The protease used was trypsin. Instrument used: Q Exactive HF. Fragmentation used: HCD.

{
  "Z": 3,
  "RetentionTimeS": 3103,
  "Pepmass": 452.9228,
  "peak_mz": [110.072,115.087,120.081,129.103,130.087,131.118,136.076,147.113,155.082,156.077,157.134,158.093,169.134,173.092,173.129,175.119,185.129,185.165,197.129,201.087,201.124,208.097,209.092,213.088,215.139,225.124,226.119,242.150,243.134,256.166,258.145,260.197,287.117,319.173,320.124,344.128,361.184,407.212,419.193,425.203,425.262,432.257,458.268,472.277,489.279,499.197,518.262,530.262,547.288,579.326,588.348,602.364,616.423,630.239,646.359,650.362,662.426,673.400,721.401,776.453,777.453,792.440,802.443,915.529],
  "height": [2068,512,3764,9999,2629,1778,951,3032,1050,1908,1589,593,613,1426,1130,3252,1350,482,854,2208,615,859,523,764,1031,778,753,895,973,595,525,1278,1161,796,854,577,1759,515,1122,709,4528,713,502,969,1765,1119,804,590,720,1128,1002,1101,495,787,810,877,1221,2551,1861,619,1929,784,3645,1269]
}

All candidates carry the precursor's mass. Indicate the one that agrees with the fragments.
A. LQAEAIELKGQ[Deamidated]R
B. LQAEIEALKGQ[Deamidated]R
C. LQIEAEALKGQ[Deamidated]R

LQAEIEALKGQ[Deamidated]R, choice B. Per candidate, the matched b and y ions number 7 for A, 9 for B and 7 for C.

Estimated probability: 0.98
Labelled peaks:
  158.093 y1-NH3
  175.119 y1
  225.124 b2-NH3
  242.150 b2
  361.184 y3
  425.203 b4-NH3
  458.268 y8++
  489.279 y4
  602.364 y5
  673.400 y6
  802.443 y7
  915.529 y8